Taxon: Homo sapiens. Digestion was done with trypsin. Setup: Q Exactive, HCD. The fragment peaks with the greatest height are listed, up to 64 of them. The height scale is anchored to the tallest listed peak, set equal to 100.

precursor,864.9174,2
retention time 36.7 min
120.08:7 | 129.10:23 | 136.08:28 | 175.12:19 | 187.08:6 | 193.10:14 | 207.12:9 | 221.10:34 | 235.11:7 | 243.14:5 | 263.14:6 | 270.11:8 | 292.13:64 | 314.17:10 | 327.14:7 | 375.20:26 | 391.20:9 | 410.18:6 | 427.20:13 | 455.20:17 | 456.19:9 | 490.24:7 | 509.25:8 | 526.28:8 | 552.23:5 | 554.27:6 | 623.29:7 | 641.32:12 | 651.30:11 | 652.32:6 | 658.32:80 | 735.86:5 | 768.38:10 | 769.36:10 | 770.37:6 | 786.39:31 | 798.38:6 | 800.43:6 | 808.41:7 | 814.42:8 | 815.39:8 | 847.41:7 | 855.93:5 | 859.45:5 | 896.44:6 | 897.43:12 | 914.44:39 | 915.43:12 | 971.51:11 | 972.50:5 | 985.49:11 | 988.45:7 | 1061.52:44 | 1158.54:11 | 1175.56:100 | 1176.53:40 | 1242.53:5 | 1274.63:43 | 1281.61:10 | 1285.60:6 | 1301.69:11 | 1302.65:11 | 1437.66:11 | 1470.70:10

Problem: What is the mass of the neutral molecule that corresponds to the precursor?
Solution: The neutral mass is 1727.820 Da, from (m/z − 1.00728) × 2.

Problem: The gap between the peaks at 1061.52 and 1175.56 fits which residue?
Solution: Gap: 114.04 | Match: asparagine (N) | Residue mass: 114.04

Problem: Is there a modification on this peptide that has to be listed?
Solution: Modifications to report: none.

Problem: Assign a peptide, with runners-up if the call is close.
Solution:
1. GYAYVNFQQPADAER: almost certain

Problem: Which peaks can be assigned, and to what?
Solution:
ion	m/z
immonium F	120.08
immonium Y	136.08
y1	175.12
internal-AD	187.08
a2	193.10
internal-YA-CO	207.12
b2	221.10
internal-YA	235.11
internal-YV	263.14
b3	292.13
y3	375.20
b4	455.20
y4	490.24
a5	526.28
b5	554.27
b6-NH3	651.30
y6	658.32
y7-H2O	768.38
y7-NH3	769.36
y7	786.39
b7	815.39
y8-H2O	896.44
y8-NH3	897.43
y8	914.44
y9	1061.52
y10-NH3	1158.54
y10	1175.56
y11	1274.63

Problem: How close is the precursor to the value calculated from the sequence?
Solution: By calculation the m/z is 864.9025, which means an error of +17.3 ppm.

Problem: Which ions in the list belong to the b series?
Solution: b2, b3, b4, b5 and b7.